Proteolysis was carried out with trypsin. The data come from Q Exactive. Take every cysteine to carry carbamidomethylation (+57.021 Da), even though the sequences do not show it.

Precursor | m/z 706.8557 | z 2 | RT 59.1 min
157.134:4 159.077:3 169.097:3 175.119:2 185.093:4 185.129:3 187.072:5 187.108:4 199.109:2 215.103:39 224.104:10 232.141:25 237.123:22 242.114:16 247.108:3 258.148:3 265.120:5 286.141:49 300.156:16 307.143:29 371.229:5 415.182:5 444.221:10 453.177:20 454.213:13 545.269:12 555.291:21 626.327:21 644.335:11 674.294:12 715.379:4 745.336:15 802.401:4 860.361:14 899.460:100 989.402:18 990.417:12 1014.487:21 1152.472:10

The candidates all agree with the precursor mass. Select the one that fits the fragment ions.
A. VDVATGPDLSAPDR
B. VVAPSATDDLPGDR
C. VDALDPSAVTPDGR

C, sequence VDALDPSAVTPDGR. Count of matched b and y ions: 3 for A, 2 for B and 11 for C.

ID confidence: almost certain, 99%
Peak identities: y(1) (175.12), y(2) (232.14), y(4) (444.22), y(5) (545.27), y(6) (644.34), y(7) (715.38), y(8) (802.40), y(9) (899.46), y(10) (1014.49), b(2) (215.10), b(3) (286.14), y(6)-H2O (626.33), a(2) (187.11), a(3) (258.15), int AL-CO (157.13), int PS (185.09), int AL (185.13), int DA (187.07), int TP (199.11), int DAL (300.16), int DALD (415.18)
Probable second peptide in the scan: GTTYEDAGYFCK [z=2] - b(2) (159.08), y(2) (307.14), y(3) (454.21), y(5) (674.29), y(6) (745.34), y(7) (860.36), y(8) (989.40), y(9) (1152.47)